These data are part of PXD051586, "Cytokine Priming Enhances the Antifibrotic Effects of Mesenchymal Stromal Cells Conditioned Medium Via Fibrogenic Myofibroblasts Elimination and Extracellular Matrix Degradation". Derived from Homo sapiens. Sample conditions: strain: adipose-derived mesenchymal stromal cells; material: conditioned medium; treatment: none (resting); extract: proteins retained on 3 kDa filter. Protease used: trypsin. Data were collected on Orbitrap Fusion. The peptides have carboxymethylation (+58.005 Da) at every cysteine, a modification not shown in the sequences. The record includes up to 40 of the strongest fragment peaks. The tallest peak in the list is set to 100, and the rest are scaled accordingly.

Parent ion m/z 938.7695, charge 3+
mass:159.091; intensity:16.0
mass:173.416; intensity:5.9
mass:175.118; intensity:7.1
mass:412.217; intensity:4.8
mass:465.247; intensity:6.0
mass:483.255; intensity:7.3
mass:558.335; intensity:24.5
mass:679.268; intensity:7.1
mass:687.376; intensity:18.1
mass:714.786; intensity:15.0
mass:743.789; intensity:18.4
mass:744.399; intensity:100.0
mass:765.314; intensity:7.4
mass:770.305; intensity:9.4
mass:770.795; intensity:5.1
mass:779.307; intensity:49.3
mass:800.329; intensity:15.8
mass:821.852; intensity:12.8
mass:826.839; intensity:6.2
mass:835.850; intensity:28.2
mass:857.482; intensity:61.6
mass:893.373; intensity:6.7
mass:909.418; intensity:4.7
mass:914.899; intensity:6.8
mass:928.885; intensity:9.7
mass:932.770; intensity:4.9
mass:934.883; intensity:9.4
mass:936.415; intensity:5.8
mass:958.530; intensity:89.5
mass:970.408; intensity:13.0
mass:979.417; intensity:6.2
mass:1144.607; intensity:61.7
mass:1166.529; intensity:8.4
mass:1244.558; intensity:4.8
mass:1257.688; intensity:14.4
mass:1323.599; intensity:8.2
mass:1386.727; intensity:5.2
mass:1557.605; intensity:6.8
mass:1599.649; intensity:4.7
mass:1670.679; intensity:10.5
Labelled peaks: {"y(1)": 175.118, "y(5)": 558.335, "y(6)": 687.376, "y(7)": 744.399, "y(8)": 857.482, "y(9)": 958.530, "y(10)": 1144.607, "y(11)": 1257.688, "y(12)": 1386.727, "y(21)++": 1166.529, "y(23)++": 1244.558, "y(25)++": 1323.599, "b(6)": 483.255, "b(11)": 936.415, "b(15)++": 714.786, "b(16)": 1557.605, "b(16)++": 779.307, "b(17)": 1670.679, "b(17)++": 835.850, "b(18)++": 928.885, "b(19)++": 979.417, "b(6)-H2O": 465.247, "b(16)-H2O++": 770.305, "b(17)-H2O++": 826.839, "b(19)-H2O++": 970.408, "parent-H2O+++": 932.770, "internal PGTGV": 412.217, "Imm-W": 159.091}
Proposed peptide: APGTGVGGDSHFDDDELWTLGEGQVVR
Probability: 99%
Theoretical neutral mass: 2813.2893 Da
Mass error: -0.9 ppm
Intensity explained: 85%
Cleavages seen: 13 of 26
Protein's organism: Homo sapiens
Precursor neutral mass: 2813.287 Da
Termini: one end was not made by the enzyme